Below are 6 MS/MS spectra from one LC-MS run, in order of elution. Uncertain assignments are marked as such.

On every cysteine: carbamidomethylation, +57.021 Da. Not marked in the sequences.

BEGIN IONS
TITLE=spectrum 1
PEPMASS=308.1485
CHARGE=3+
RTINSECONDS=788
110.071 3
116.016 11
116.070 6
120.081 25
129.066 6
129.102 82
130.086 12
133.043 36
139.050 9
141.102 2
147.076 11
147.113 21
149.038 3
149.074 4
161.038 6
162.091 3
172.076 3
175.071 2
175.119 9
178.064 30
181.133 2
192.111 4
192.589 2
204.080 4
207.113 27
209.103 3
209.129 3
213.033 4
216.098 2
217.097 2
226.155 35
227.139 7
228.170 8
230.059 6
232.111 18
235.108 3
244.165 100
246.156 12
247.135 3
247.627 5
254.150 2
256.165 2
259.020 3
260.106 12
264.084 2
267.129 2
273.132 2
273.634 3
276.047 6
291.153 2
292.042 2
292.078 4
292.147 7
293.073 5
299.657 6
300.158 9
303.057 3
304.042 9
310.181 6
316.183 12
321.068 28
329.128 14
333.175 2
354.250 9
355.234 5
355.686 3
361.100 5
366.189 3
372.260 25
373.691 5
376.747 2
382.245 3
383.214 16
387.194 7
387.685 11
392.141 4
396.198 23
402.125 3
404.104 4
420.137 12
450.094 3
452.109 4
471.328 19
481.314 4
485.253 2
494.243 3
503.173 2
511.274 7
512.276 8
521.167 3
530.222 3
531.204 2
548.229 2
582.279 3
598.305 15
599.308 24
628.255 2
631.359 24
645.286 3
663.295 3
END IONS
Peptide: MCCVKPK 99%
Organism: Homo sapiens | Observed mass: 921.424 Da
Peaks accounted for:
147.113  y1
244.165  y2
372.260  y3
471.328  y4
631.359  y5
316.183  y5(2+)
396.198  y6(2+)
292.078  b2
452.109  b3
129.102  y1-18
130.086  y1-17
226.155  y2-18
227.139  y2-17
354.250  y3-18
355.234  y3-17
387.685  y6-17(2+)
264.084  a2
420.137  internal CCV
485.253  internal CVKP
548.229  internal CCVK
133.043  immonium C(cam)

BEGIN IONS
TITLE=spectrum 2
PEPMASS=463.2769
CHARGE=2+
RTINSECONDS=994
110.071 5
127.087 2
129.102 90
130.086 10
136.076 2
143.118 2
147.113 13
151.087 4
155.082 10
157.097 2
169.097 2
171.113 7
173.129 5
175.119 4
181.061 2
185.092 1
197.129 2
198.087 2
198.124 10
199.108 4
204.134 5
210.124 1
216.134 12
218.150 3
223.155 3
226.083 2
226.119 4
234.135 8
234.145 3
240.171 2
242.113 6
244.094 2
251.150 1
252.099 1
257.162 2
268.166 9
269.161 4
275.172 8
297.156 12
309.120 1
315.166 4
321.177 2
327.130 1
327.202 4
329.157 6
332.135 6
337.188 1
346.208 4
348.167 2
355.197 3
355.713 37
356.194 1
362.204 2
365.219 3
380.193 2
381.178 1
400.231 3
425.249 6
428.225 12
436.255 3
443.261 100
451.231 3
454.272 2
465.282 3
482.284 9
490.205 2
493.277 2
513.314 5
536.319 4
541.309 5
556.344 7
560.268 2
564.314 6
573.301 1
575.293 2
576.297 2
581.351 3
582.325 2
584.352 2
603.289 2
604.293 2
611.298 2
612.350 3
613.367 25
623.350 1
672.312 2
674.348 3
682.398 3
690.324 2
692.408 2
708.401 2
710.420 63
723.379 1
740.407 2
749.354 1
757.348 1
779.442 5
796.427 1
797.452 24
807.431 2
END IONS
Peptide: KSPGIPAGAK 99%
Observed mass: 924.539 Da
Peaks accounted for:
147.113  y1
218.150  y2
275.172  y3
346.208  y4
443.261  y5
556.344  y6
613.367  y7
710.420  y8
355.713  y8(2+)
797.452  y9
216.134  b2
708.401  b8
779.442  b9
129.102  y1-18
130.086  y1-17
257.162  y3-18
198.124  b2-18
199.108  b2-17
465.282  b5-18
454.272  parent-18(2+)
127.087  internal PG-28
143.118  internal GI-28
155.082  internal PG
157.097  internal SP-28
169.097  internal PA
171.113  internal GI
185.092  internal SP
226.119  internal PAG
242.113  internal SPG
268.166  internal PGI
297.156  internal PAGA
355.197  internal SPGI
365.219  internal PGIP
436.255  internal PGIPA
493.277  internal PGIPAG

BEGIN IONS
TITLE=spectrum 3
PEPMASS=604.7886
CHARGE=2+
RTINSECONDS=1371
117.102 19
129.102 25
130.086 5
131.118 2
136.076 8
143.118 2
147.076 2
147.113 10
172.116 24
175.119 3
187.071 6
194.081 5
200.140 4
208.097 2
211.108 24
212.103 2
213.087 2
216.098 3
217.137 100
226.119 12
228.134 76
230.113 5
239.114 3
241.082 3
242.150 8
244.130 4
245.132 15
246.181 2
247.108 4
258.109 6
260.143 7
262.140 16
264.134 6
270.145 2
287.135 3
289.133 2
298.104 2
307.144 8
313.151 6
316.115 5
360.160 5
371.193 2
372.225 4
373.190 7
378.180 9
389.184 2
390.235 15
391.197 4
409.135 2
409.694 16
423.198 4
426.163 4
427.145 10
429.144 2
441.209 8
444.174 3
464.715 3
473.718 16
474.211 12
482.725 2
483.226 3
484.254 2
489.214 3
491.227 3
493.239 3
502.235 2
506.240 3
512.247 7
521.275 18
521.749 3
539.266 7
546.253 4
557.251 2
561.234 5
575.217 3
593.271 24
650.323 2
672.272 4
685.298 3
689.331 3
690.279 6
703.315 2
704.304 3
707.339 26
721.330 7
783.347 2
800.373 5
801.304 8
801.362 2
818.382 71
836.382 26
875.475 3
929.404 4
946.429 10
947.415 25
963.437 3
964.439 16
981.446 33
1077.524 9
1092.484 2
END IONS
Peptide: MLQEGEMKDK 99%
Organism: Homo sapiens | Observed mass: 1207.563 Da
Peaks accounted for:
147.113  y1
262.140  y2
390.235  y3
521.275  y4
650.323  y5
707.339  y6
836.382  y7
964.439  y8
482.725  y8(2+)
1077.524  y9
539.266  y9(2+)
245.132  b2
373.190  b3
502.235  b4
129.102  y1-18
130.086  y1-17
244.130  y2-18
372.225  y3-18
689.331  y6-18
946.429  y8-18
473.718  y8-18(2+)
217.137  a2
187.071  internal EG
230.113  internal QE-28
242.150  internal LQ
258.109  internal QE
260.143  internal MK
298.104  internal EGE-18
316.115  internal EGE
371.193  internal LQE
389.184  internal EMK
444.174  internal QEGE
Probably mixed in: VQYPQSQACK (2+, m/z 604.79): b2 228.134, y2 307.144, y3 378.180, b3 391.197, y4 506.240, y5 593.271, y6 721.330, y7 818.382, y8 981.446

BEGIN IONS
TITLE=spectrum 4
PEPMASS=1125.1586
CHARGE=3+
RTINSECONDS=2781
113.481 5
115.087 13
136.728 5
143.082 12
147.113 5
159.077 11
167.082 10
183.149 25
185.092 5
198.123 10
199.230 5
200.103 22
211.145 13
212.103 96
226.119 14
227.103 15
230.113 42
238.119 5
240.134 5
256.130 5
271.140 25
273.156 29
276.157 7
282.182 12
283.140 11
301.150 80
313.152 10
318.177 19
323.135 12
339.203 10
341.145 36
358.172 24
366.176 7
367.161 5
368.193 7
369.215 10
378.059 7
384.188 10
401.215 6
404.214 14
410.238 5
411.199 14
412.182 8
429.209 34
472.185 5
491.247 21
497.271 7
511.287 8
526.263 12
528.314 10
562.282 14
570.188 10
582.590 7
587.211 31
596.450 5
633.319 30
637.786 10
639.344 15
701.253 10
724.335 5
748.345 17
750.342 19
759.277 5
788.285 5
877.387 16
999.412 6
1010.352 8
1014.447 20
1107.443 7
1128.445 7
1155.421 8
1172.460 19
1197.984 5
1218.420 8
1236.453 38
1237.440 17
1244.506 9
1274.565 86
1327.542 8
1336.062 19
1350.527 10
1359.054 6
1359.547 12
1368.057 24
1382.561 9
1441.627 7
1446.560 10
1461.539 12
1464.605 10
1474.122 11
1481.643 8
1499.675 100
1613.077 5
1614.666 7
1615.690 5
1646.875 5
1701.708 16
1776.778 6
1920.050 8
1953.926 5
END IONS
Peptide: ASAAQPIPENMDNSM[Oxidation]VSDPQPYHEDAASGAEK 50%; or ASAAQPIPENM[Oxidation]DNSMVSDPQPYHEDAASGAEK 45%
Same sequence; the site is what is uncertain.
Organism: Homo sapiens | Observed mass: 3372.454 Da
Peaks accounted for, assuming the first:
147.113  y1
276.157  y2
404.214  y4
491.247  y5
562.282  y6
633.319  y7
748.345  y8
877.387  y9
1014.447  y10
1274.565  y12
637.786  y12(2+)
1499.675  y14
750.342  y14(2+)
1197.984  y22(2+)
1368.057  y25(2+)
159.077  b2
230.113  b3
301.150  b4
429.209  b5
526.263  b6
639.344  b7
1336.062  y25-64(2+)
1359.054  y25-18(2+)
1359.547  y25-17(2+)
1464.605  y27-17(2+)
212.103  b3-18
283.140  b4-18
411.199  b5-18
412.182  b5-17
273.156  a4
401.215  a5
115.087  internal AA-28
143.082  internal AA
183.149  internal PI-28
198.123  internal QP-28
200.103  internal AQ
211.145  internal PI
226.119  internal QP
227.103  internal PE
271.140  internal AAQ
323.135  internal PEN-18
339.203  internal QPI
341.145  internal PEN
358.172  internal SAAQ
368.193  internal AAQP
410.238  internal AQPI
472.185  internal PENM
587.211  internal PENMD
701.253  internal PENMDN

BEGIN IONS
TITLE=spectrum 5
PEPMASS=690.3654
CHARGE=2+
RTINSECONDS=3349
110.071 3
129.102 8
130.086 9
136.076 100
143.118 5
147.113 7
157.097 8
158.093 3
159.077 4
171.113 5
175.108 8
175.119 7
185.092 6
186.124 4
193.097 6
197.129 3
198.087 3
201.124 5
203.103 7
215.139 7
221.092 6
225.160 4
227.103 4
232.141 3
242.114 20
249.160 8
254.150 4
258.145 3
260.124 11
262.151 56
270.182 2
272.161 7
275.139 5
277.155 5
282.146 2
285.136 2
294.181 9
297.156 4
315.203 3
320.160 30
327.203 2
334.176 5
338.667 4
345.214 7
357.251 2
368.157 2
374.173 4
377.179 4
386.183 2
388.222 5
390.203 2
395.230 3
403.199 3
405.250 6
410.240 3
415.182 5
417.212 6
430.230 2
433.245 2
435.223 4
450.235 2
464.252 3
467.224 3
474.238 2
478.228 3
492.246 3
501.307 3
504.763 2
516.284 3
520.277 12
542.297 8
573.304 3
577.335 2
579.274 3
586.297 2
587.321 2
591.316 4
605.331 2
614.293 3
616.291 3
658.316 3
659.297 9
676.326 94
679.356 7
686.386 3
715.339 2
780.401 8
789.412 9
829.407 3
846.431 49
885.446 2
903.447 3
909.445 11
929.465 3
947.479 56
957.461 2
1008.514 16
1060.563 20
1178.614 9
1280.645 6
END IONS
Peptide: VGYLTGLPTTN[Deamidated]SR 99%
Organism: Homo sapiens | Observed mass: 1378.716 Da
Peaks accounted for:
175.119  y1
262.151  y2
377.179  y3
478.228  y4
579.274  y5
676.326  y6
338.667  y6(2+)
789.412  y7
846.431  y8
947.479  y9
1060.563  y10
1280.645  y12
157.097  b2
320.160  b3
433.245  b4
591.316  b6
158.093  y1-17
658.316  y6-18
659.297  y6-17
829.407  y8-17
929.465  y9-18
516.284  b5-18
573.304  b6-18
686.386  b7-18
129.102  a2
405.250  a4
143.118  internal GL-28
159.077  internal TG
171.113  internal GL
175.108  internal TT-28
185.092  internal TT-18
193.097  internal GY-28
197.129  internal LT-18
203.103  internal TT
215.139  internal LT
221.092  internal GY
249.160  internal YL-28
254.150  internal LTG-18
272.161  internal LTG
277.155  internal YL
334.176  internal GYL
415.182  internal PTTN[Deamidated]
435.223  internal GYLT
136.076  immonium Y

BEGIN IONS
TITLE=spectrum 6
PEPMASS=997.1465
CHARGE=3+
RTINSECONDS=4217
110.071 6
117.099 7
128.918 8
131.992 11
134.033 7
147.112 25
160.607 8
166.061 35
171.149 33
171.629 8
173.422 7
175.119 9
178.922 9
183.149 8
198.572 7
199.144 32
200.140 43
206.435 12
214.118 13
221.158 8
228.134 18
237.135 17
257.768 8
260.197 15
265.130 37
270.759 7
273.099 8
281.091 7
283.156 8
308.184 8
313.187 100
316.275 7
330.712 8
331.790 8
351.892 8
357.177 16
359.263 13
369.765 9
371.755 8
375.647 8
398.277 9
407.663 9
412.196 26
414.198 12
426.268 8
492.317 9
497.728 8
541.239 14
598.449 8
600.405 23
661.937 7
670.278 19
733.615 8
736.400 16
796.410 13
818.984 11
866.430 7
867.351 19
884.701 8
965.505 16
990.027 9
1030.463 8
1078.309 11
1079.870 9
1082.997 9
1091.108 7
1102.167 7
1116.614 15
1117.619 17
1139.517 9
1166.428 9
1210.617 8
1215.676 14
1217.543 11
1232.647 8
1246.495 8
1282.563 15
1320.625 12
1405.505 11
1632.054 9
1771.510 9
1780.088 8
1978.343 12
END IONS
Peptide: VVNIEGVDSNMCCGTHVSNLSDLQVIK via the M+1 peak 90%
Organism: Homo sapiens | Observed mass: 2988.418 Da (M+1 peak)
Peaks accounted for:
147.112  y1
260.197  y2
359.263  y3
600.405  y5
1116.614  y10
1215.676  y11
1139.517  y20(2+)
1217.543  y22(2+)
199.144  b2
313.187  b3
426.268  b4
171.149  a2
398.277  a4
357.177  internal NIE
414.198  internal NIEG
110.071  immonium H
1117.619  y10+i

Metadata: The sample material stems from Homo sapiens. Conditions of this sample: clinical group: histologically normal; time: adult; material: testis; extract: basic reversed-phase peptide fractionation; method: basic reversed-phase fractionation, LTQ Orbitrap Elite; fraction: 17. The enzyme used for digestion was trypsin. Dissociation method: HCD.